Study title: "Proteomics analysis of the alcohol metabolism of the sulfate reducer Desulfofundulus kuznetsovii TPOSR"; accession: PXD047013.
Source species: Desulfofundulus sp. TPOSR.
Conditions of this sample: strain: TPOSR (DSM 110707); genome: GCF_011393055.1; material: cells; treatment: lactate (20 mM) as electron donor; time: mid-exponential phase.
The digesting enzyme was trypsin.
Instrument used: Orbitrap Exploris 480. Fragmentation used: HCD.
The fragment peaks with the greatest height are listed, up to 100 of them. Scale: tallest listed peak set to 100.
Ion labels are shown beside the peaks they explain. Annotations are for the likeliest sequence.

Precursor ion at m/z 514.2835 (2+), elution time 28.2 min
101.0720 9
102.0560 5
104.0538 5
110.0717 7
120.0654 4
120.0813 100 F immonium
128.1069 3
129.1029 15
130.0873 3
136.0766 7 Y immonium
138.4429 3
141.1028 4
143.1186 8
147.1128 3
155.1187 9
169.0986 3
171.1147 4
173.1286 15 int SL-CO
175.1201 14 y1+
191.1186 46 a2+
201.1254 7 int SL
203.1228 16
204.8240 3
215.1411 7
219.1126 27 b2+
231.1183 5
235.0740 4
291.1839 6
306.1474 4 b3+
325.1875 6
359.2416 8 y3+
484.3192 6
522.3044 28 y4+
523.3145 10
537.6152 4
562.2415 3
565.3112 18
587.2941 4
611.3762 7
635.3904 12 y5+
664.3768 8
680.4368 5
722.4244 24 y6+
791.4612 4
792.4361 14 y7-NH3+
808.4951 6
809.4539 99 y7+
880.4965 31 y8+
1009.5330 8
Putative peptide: FASSLYALR, 99%
Elemental formula: C48H74N12O13
Calculated monoisotopic mass: 1026.5498 Da
Matched intensity: 67%
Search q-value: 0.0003
Source protein: SNF2 family N-terminal domain-containing protein (SAMN02745219_00717, A0A1M6CQ88)
Location: 675-683
Measured neutral mass: 1026.552 Da
Residues whose order the peaks leave open: A7-L8